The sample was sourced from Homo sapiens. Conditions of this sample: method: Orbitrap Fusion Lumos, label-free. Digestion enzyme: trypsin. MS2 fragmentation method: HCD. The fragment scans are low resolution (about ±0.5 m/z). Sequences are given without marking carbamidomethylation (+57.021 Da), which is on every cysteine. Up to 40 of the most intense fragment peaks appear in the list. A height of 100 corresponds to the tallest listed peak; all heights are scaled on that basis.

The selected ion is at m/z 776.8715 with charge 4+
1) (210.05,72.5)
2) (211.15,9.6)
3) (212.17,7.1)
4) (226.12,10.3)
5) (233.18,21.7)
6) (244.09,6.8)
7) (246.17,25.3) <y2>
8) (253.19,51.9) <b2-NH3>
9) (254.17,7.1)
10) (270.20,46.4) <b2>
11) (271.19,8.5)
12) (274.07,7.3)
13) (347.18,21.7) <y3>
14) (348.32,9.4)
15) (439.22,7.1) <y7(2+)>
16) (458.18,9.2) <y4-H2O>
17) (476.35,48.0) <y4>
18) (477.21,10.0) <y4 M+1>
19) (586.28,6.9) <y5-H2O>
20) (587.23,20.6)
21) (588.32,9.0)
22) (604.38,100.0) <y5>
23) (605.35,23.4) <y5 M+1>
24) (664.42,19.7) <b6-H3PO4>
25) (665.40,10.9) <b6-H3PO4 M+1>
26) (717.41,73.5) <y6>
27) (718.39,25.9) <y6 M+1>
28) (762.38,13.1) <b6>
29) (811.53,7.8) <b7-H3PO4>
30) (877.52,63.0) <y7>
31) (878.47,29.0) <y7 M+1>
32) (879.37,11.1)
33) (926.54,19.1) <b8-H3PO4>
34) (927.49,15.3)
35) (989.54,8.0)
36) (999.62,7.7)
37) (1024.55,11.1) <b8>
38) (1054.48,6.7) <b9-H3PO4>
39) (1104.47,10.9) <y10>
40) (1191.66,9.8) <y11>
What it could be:
* LRPS(ph)LDFDKMNQKPYSGGLCLQETAR - highly likely, 95%
Precursor error: -1.7 ppm
Share of listed intensity explained: 74%
Precursor neutral mass: 3103.457 Da